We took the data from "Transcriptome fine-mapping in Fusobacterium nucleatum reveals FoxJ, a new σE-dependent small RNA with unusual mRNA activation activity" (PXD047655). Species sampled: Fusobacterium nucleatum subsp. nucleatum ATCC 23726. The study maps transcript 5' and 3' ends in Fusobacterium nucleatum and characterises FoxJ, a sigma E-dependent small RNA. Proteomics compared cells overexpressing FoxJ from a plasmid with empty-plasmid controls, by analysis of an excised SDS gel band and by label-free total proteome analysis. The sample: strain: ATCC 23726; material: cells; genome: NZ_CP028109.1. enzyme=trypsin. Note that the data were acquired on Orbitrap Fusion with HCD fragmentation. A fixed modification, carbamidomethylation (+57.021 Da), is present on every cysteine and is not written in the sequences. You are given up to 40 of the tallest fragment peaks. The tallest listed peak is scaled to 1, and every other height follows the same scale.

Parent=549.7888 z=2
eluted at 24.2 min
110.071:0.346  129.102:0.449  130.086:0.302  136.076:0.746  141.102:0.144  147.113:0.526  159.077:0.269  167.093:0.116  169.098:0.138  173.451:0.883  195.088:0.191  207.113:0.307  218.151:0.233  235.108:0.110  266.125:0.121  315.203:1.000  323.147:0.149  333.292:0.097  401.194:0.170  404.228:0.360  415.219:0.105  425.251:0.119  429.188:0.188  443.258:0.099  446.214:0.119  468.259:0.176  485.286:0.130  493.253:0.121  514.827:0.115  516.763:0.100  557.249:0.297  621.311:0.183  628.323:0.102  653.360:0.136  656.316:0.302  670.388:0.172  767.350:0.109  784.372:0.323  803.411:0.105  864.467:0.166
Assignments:
147.11	y1
218.15	y2
315.20	y3
443.26	y4
670.39	y6
404.23	y7 2+
864.47	y8
468.26	y9 2+
235.11	b2
429.19	b4
557.25	b5
656.32	b6
784.37	b7
129.10	y1-H2O
130.09	y1-NH3
425.25	y4-H2O
653.36	y6-NH3
767.35	b7-NH3
207.11	a2
401.19	a4
628.32	a6
141.10	internal PA-CO
167.09	internal GH-CO
169.10	internal PA
195.09	internal GH
266.13	internal HQ
323.15	internal GHQ
493.25	internal HQVQ
110.07	imm(H)
136.08	imm(Y)
Ranking:
#1 YAGHQVQPAK (almost certain)
Modifications: none; Elemental formula: C49H75N15O14; Explained intensity: 79%; Cleavages seen: 9 of 9; From protein: DUF4132 domain-containing protein (HMPREF0397_1478, D5RE43); Residues: 1509-1518; Species: Fusobacterium nucleatum; Precursor neutral mass: 1097.563 Da